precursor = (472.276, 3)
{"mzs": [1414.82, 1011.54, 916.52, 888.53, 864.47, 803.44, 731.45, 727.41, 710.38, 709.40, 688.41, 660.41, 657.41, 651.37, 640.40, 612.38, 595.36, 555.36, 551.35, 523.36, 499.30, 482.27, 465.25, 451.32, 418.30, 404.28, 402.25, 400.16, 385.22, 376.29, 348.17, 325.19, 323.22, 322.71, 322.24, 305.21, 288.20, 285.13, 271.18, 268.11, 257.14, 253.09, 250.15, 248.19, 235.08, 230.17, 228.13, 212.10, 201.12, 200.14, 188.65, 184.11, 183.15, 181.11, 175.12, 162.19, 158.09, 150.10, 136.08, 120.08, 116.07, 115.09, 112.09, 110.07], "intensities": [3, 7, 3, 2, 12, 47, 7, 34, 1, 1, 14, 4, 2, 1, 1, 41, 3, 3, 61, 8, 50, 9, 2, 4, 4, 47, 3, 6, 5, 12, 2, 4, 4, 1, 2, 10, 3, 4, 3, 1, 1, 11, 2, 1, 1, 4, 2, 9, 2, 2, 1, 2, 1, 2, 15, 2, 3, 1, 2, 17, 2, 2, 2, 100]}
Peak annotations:
y(1) +R 175.12
y(2) +L 288.20
y(3) +N 402.25
y(4) +P 499.30
y(4)++ 250.15
y(5) +L 612.38
y(6) +D 727.41
y(7) +H 864.47
y(8) +F 1011.54
b(1) +[+304.2071]-V 404.28
b(2) +F 551.35
b(3) +H 688.41
b(4) +D 803.44
b(5) +L 916.52
y(1)-NH3 158.09
y(2)-NH3 271.18
y(3)-NH3 385.22
y(4)-NH3 482.27
y(5)-NH3 595.36
y(6)-H2O 709.40
y(6)-NH3 710.38
a(1) 376.29
a(2) 523.36
a(3) 660.41
a(5) 888.53
precursor 1414.82
PN-CO internal 184.11
NL-CO internal 200.14
PN internal 212.10
NL internal 228.13
HD internal 253.09
FH-CO internal 257.14
FH internal 285.13
LPN internal 325.19
FHD internal 400.16
imm(H) 110.07
imm(R-NH3) 112.09
imm(F) 120.08
tag ion 305.21
Peptide call: [+304.2071]-VFHDLPNLR, 99%
Mods: a TMTpro tag on the N-terminus
Theoretical neutral mass: 1413.8053 Da
Matched intensity: 91%
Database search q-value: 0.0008
Protein's organism: Python bivittatus

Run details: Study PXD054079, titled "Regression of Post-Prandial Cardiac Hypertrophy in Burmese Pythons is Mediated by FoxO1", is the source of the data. The sample is from Python bivittatus. Experimental condition: material: heart ventricle tissue; mixed: pooled feeding timepoints (TMT multiplex). enzyme=trypsin. Spectra from Q Exactive HF-X. Fragments with a clear isotope pattern were recalculated as singly charged ions.